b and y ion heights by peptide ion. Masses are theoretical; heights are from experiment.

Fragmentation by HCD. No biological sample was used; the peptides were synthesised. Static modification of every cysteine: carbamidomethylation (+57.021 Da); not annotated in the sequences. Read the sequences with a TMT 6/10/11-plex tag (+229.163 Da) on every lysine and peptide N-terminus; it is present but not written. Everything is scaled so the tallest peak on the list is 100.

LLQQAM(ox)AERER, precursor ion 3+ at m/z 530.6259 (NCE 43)
456.338 100 [b2]
584.397 77 [b3]
343.254 72 [b1]
175.119 57 [y1]
230.635 28 [y3++]
712.456 22 [b4]
330.675 21 [y5++]
304.162 18 [y2]
783.493 10 [b5]
295.156 7 [y4++]
460.263 7 [y3]
660.342 6 [y5]
589.305 4 [y4]
624.312 2 [y10++]
643.858 2 [b9++]

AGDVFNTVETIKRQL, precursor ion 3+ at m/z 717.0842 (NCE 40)
473.256 100 [b3]
572.324 60 [b4]
719.393 40 [b5]
120.081 35 [imm. F]
833.435 24 [b6]
301.207 22 [b1]
494.329 20 [y6++]
1116.694 15 [y7]
838.998 13 [y12++]
934.483 13 [b7]
416.262 7 [y3]
1430.853 7 [y10]
358.229 6 [b2]
773.519 6 [y4]
867.496 6 [b12++]
925.023 6 [y14++]
608.385 5 [y8++]
789.464 5 [y11++]
1033.552 5 [b8]
1162.594 5 [b9]
1316.810 5 [y9]
558.851 4 [y7++]
715.930 4 [y10++]
886.604 4 [y5]
1215.762 4 [y8]
443.805 3 [y5++]
658.909 3 [y9++]
1577.921 2 [y11]

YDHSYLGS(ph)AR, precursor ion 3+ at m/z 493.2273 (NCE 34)
508.260 100 [b2]
323.163 88 [b3++]
366.679 60 [b4++]
175.119 40 [y1]
645.319 21 [b3]
246.156 18 [y2]
732.351 10 [b4]
448.211 9 [b5++]
393.234 4 [b1]
583.260 4 [y5]

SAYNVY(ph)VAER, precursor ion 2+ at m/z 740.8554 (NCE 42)
175.119 100 [y1]
665.346 68 [b4]
317.202 43 [b1]
764.414 42 [b5]
388.239 41 [b2]
551.303 26 [b3]
304.162 20 [y2]
375.199 20 [y3]
1007.444 14 [b6]
474.267 11 [y4]
717.297 6 [y5]
816.365 6 [y6]
930.408 6 [y7]
1093.471 5 [y8]
1164.509 5 [y9]
1306.592 4 [b9]
1106.512 3 [b7]
1177.549 2 [b8]